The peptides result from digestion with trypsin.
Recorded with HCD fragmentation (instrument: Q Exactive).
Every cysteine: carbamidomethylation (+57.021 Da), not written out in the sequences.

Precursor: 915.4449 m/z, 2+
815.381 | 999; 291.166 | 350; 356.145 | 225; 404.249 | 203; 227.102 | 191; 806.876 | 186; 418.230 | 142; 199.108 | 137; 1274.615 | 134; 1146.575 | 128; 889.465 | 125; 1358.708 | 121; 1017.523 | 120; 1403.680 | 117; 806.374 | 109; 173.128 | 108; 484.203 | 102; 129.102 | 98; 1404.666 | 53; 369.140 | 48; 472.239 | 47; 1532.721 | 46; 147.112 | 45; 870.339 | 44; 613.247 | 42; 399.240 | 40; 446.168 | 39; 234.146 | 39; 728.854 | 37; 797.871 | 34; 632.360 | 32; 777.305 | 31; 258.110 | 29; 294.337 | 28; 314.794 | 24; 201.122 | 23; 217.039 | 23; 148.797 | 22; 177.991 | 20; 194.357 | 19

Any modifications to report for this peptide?
No, none.

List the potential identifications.
SLPEEQEQEQEVIGSK
Confidence: secure

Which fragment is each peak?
{"129.102": "y1-H2O", "147.112": "y1", "173.128": "a2", "199.108": "internal PE-CO", "201.122": "b2", "227.102": "internal PE", "234.146": "y2", "258.110": "internal EQ", "291.166": "y3", "356.145": "internal PEE", "404.249": "y4", "484.203": "internal PEEQ", "613.247": "internal PEEQE", "632.360": "y6", "806.374": "y14-H2O^2", "806.876": "y14-NH3^2", "815.381": "y14^2", "889.465": "y8", "1017.523": "y9", "1146.575": "y10", "1274.615": "y11", "1403.680": "y12", "1532.721": "y13"}

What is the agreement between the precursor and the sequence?
That is an error of +3.4 ppm, since the calculated m/z is 915.4418.

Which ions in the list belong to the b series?
b2.